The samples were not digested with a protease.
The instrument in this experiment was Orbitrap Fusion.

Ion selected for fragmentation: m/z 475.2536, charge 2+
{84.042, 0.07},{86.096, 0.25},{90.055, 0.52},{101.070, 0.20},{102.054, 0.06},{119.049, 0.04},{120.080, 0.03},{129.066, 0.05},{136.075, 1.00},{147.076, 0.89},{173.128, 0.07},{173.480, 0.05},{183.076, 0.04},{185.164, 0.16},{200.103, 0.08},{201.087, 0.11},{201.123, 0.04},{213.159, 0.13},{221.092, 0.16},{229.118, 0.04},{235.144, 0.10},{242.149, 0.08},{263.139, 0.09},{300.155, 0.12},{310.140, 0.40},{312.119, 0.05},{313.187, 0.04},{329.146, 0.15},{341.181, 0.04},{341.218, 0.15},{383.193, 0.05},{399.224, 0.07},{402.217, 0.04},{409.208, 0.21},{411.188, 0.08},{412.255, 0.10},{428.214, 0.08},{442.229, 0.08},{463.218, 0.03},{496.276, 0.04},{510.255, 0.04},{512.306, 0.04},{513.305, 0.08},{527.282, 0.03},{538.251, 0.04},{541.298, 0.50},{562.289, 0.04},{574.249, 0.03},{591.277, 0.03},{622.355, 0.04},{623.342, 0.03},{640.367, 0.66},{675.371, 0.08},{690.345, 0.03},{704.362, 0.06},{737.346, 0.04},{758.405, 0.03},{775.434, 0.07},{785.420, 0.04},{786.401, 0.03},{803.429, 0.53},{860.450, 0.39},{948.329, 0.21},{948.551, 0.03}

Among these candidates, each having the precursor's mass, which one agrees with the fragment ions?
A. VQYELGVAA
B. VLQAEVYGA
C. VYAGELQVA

It is B, VLQAEVYGA. The b and y ion matches total 3 for A, 13 for B and 3 for C.

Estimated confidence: 99%
Marked peaks: Imm-L/I (86.10), y1 (90.06), Imm-Q (101.07), Imm-E (102.05), y2-H2O (129.07), Imm-Y (136.08), y2 (147.08), int. AE-H2O (183.08), a2 (185.16), int. QA (200.10), int. AE (201.09), int. EV-CO (201.12), b2 (213.16), int. YG (221.09), int. EV (229.12), int. VY-CO (235.14), int. LQ (242.15), int. VY (263.14), int. AEV (300.16), y3 (310.14), int. LQA (313.19), int. QAE (329.15), b3 (341.22), y4 (409.21), b4 (412.26), int. QAEV (428.21), int. LQAE (442.23), int. AEVY (463.22), a5 (513.31), y5 (538.25), b5 (541.30), y6-H2O (591.28), b6-H2O (622.36), b6-NH3 (623.34), b6 (640.37), y7 (737.35), a7 (775.43), b7-H2O (785.42), b7-NH3 (786.40), b7 (803.43), b8 (860.45)